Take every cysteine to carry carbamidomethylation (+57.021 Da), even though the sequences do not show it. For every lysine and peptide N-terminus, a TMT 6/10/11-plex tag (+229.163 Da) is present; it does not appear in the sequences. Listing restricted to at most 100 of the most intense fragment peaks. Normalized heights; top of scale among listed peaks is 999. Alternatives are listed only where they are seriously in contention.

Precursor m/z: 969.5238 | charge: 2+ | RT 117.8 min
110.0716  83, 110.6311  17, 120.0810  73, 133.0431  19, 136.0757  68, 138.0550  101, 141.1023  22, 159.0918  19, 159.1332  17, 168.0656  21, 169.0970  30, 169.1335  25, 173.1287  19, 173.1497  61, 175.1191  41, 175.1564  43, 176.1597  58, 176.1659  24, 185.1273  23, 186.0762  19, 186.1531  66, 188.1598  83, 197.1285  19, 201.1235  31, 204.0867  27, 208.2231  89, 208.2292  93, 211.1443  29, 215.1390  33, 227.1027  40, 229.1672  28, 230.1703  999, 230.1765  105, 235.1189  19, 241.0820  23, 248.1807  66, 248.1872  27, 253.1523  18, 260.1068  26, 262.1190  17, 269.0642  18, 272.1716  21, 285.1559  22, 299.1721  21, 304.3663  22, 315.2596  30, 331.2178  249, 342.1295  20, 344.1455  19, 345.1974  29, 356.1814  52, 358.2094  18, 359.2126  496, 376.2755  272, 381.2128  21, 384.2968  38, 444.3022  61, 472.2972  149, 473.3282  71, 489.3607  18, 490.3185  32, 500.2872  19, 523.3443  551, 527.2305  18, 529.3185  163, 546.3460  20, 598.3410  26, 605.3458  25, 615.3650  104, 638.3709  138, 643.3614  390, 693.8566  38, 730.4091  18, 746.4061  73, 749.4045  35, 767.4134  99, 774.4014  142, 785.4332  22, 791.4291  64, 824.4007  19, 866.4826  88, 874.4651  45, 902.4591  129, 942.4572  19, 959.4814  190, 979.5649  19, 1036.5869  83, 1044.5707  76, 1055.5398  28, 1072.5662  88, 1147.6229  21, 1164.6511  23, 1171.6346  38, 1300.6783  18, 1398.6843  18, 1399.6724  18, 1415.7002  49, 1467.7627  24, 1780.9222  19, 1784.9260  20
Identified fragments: 120.0810 is F immonium, 230.1703 is intact tag, 260.1068 is internal-MQ, 285.1559 is internal-LGN, 299.1721 is internal-QGL, 331.2178 is a1, 344.1455 is internal-VED, 359.2126 is b1, 376.2755 is y1, 444.3022 is a2, 472.2972 is b2, 523.3443 is y2, 529.3185 is b3, 615.3650 is a4, 638.3709 is y3, 643.3614 is b4, 746.4061 is a5, 749.4045 is y4-H2O, 767.4134 is y4, 774.4014 is b5, 866.4826 is y5, 874.4651 is a6, 902.4591 is b6, 942.4572 is b7-NH3, 959.4814 is b7, 979.5649 is y6, 1036.5869 is y7, 1044.5707 is a8, 1055.5398 is b8-NH3, 1072.5662 is b8, 1147.6229 is y8-NH3, 1164.6511 is y8, 1171.6346 is b9, 1300.6783 is b10, 1398.6843 is b11-NH3, 1415.7002 is b11
Sequence: ELGNMQGLVEDFK, probability 0.99
Modified residues: only the fixed ones | Formula: C80[13C]8H142N18[15N]2O26S | Calculated monoisotopic mass: 1937.0334 Da | Error: -0.2 ppm | Explained intensity: 69% | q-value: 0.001 | Protein: Keratin, type II cytoskeletal 8 (KRT8, P05787) | Position in protein: 164-176 | Organism: Homo sapiens | Measured neutral mass: 1937.033 Da | Specificity: one end was not made by the enzyme | Order not fixed by the main ion series: none

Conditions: The sample is from Homo sapiens. Sample details: run type: fraction series; material: cells; fraction: 4. The enzyme used for digestion was trypsin. The measurements used Q Exactive HF as the mass spectrometer and HCD for fragmentation.